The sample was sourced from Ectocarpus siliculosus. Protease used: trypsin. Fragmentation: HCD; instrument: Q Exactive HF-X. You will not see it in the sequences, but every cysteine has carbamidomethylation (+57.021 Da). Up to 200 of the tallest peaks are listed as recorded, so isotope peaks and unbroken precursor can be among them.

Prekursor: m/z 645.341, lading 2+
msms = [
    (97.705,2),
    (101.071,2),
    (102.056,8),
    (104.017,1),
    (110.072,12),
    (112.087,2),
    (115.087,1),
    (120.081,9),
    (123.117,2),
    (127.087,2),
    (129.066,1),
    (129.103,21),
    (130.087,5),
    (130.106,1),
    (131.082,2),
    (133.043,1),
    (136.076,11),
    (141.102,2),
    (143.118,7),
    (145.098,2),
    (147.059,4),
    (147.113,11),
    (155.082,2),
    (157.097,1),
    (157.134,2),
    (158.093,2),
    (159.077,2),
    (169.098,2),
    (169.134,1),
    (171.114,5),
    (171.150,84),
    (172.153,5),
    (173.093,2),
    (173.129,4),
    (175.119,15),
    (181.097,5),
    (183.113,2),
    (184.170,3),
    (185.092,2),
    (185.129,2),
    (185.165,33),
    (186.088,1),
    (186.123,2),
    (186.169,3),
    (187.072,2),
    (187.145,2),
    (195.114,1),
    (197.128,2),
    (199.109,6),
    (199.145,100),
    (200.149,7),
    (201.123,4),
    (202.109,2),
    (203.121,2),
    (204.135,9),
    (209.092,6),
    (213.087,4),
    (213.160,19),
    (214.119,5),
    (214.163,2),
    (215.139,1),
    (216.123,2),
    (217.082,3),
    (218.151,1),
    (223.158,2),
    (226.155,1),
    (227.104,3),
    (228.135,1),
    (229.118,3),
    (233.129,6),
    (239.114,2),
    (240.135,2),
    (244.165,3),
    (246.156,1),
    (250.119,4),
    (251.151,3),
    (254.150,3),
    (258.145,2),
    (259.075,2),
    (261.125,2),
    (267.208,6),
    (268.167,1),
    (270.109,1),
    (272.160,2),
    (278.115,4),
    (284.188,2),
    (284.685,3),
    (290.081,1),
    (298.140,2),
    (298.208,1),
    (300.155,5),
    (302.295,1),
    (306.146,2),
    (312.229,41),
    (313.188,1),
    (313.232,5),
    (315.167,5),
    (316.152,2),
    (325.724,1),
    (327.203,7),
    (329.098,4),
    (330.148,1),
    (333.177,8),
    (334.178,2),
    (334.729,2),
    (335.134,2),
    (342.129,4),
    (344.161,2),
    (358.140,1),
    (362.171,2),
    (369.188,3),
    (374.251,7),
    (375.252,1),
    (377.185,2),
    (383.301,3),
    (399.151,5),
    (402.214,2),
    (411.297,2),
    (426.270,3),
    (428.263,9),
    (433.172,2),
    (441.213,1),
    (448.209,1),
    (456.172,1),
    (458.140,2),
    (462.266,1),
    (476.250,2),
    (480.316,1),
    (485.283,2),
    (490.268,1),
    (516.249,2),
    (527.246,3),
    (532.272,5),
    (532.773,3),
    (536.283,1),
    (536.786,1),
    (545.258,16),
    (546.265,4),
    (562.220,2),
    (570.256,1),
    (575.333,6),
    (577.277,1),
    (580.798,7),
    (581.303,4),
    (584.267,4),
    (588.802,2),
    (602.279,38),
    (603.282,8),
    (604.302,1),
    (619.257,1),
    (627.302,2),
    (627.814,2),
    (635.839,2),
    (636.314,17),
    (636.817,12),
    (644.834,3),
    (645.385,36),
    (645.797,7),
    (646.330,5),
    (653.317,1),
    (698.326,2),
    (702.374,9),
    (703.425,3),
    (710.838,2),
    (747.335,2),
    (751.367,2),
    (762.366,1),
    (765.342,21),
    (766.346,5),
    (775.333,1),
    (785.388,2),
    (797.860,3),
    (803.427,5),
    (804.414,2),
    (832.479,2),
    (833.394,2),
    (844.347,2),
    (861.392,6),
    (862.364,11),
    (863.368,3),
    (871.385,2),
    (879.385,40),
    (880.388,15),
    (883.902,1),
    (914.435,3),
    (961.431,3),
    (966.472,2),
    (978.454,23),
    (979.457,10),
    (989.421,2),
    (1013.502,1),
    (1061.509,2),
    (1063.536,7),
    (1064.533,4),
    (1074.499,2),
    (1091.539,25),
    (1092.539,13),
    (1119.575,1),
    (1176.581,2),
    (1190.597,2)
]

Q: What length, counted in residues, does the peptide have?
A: The peptide has 12 residues.

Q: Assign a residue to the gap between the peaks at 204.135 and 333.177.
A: The spacing comes out at 129.042. That corresponds to glutamate (E), residue mass 129.043.

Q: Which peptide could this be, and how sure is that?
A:
1. VVLVNYGPDEGK	0.99

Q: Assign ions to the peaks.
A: 102.056 [imm. E] | 127.087 [int GP-CO] | 129.103 [y1-H2O] | 130.087 [y1-NH3] | 130.106 [y1-H2O M+1] | 136.076 [imm. Y] | 147.113 [y1] | 155.082 [int GP] | 159.077 [int EG-CO] | 171.150 [a2] | 172.153 [a2 M+1] | 185.092 [int PD-CO] | 185.165 [int VL-CO] | 186.123 [y2-H2O] | 186.169 [int VL-CO M+1] | 187.072 [int EG] | 199.145 [b2] | 200.149 [b2 M+1] | 204.135 [y2] | 213.087 [int PD] | 213.160 [int VL] | 214.119 [int VN] | 214.163 [int VL M+1] | 250.119 [int NY-CO] | 270.109 [int GPD] | 278.115 [int NY] | 312.229 [b3] | 313.232 [b3 M+1] | 315.167 [y3-H2O] | 316.152 [y3-NH3] | 327.203 [int LVN] | 333.177 [y3] | 334.178 [y3 M+1] | 335.134 [int NYG] | 342.129 [int PDE] | 377.185 [int VNY] | 383.301 [a4] | 399.151 [int GPDE] | 411.297 [b4] | 426.270 [int VLVN] | 433.172 [int YGPD] | 448.209 [y4] | 490.268 [int LVNY] | 527.246 [y5-H2O] | 545.258 [y5] | 546.265 [y5 M+1] | 584.267 [y6-H2O] | 602.279 [y6] | 603.282 [y6 M+1] | 747.335 [y7-H2O] | 765.342 [y7] | 766.346 [y7 M+1] | 862.364 [y8-NH3] | 863.368 [y8-NH3 M+1] | 879.385 [y8] | 880.388 [y8 M+1] | 961.431 [y9-NH3] | 978.454 [y9] | 979.457 [y9 M+1] | 1091.539 [y10] | 1092.539 [y10 M+1] | 1190.597 [y11]

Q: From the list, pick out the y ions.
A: y1, y2, y3, y4, y5, y6, y7, y8, y9, y10 and y11.

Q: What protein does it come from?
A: Large ribosomal subunit protein eL14 domain-containing protein (Esi_0118_0023, D7FI71), residues 12 to 23.

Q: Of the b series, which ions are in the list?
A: b2, b3 and b4.